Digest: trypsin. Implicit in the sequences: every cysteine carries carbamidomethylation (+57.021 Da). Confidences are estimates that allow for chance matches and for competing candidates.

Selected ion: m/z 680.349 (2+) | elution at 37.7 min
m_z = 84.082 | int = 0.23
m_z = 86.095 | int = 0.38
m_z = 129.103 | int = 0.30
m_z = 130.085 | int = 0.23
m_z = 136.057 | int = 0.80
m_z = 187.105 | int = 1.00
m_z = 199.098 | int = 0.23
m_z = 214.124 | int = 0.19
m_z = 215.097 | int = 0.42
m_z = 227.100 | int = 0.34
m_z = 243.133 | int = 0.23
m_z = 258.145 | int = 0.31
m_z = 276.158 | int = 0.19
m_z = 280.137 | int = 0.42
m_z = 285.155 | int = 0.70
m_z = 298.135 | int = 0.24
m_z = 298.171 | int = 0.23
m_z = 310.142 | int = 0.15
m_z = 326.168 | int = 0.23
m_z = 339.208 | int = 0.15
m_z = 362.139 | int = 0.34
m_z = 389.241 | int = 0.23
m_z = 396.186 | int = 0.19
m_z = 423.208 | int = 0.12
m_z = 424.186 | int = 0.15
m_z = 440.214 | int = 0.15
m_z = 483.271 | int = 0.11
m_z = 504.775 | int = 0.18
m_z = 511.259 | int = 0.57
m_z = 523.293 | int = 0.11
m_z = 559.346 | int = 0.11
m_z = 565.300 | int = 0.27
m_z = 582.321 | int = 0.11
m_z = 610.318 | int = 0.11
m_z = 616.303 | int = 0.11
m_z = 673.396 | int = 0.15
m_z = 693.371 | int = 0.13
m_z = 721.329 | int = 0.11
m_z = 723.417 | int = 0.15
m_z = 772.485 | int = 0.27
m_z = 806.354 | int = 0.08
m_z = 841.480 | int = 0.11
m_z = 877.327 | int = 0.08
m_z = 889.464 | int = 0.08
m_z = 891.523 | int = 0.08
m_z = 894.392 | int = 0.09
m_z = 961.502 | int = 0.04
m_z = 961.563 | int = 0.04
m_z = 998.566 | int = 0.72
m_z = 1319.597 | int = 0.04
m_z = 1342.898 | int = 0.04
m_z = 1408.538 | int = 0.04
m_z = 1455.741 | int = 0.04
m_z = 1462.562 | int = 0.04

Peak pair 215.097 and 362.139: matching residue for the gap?
A residue mass of 147.035, that of methionine (M) with oxidation, matches the observed gap of 147.042.

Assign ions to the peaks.
mz,ion
276.16,y2
389.24,y3
559.35,y5
673.40,y6
772.49,y7
998.57,y9
215.10,b2
362.14,b3
129.10,y1-H2O
130.09,y1-NH3
258.15,y2-H2O
187.11,a2
285.16,int(VNA)
326.17,int(PEV)
440.21,int(PEVN)
511.26,int(PEVNA)
610.32,int(PEVNAV)
84.08,immonium K-NH3
86.10,immonium L/I

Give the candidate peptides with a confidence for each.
{"DVM(ox)PEVNAVLEK": "99%"}

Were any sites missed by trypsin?
The peptide contains none.